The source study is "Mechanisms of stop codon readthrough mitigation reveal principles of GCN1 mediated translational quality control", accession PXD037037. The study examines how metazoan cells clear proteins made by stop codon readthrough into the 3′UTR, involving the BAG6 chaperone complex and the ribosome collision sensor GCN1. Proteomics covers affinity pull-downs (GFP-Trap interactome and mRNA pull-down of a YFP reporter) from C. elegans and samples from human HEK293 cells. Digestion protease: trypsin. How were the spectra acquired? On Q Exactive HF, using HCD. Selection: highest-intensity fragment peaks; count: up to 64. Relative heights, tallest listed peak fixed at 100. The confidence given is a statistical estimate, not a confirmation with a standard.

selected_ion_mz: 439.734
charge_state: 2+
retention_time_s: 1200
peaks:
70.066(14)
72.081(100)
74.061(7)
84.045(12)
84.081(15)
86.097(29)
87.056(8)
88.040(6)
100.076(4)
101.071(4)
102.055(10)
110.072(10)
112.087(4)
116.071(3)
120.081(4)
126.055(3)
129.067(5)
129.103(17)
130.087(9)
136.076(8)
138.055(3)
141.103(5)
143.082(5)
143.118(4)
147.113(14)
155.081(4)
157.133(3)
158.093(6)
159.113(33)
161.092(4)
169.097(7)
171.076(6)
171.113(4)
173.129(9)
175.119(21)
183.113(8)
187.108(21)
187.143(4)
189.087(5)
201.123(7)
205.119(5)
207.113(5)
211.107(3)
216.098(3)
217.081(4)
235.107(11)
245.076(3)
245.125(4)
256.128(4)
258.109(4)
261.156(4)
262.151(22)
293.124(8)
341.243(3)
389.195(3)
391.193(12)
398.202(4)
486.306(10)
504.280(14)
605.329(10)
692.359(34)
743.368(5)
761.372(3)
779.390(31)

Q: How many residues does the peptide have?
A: It contains 8 residues.

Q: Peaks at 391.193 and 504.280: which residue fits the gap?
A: The residue mass of leucine or isoleucine (L/I) is 113.084, which matches the gap of 113.087.

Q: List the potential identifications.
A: VSSTLESR
Conf.: 99%
Could also be: -

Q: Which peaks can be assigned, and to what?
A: imm. V 72.081, imm. T 74.061, imm. E-H2O 84.045, imm. L/I 86.097, imm. E 102.055, imm. R-NH3 112.087, y1-NH3 158.093, a2 159.113, int. ST-CO 161.092, b2-H2O 169.097, int. ST-H2O 171.076, y1 175.119, b2 187.108, int. ST 189.087, int. ES 217.081, y2-NH3 245.125, b3-H2O 256.128, y2 262.151, y3 391.193, y4 504.280, y5 605.329, y6 692.359, y7 779.390

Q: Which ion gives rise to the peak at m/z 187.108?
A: The peak at m/z 187.108 is b2: the first 2 residues (VS), charge 1+.

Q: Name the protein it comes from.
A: V-type proton ATPase subunit E (vha-8, Q95X44, Caenorhabditis elegans), residues 192 to 199.